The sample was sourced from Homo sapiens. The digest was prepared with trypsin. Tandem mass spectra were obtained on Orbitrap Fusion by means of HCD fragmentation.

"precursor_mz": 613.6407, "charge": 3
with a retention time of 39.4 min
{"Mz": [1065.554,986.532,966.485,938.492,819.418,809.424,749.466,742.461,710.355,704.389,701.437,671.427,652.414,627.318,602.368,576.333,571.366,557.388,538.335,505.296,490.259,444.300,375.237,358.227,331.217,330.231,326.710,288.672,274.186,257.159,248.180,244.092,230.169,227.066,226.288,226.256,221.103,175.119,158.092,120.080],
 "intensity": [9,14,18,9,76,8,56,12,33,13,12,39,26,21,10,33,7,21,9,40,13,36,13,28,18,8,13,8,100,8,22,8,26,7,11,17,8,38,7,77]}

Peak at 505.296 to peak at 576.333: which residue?
Observed 71.037, residue mass 71.037, matched to alanine (A).

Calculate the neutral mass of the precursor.
Neutral mass: 1837.900 Da; formula: (m/z − 1.00728) × 3.

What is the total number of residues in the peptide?
It contains 13 residues.

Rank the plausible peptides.
1) [TMT6plex]-QFAQDFVM[Oxidation]HTDVR, probability 99%

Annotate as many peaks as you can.
274.186 = y2, 120.080 = imm F, 819.418 = b5, 505.296 = b2, 175.119 = y1, 710.355 = y6-CH4SO, 576.333 = b3, 358.227 = b1, 230.169 = tag ion, 627.318 = y5, 966.485 = b6, 490.259 = y4, 704.389 = b4, 938.492 = a6, 1065.554 = b7, 257.159 = y2-NH3, 244.092 = internal-QD, 809.424 = y7-CH4SO, 330.231 = a1, 158.092 = y1-NH3

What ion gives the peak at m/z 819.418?
At m/z 819.418 the ion is b5, which denotes the first 5 residues (QFAQD), charge 1+.

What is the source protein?
Protein arginine N-methyltransferase 3 (PRMT3, O60678), residues 188 to 200.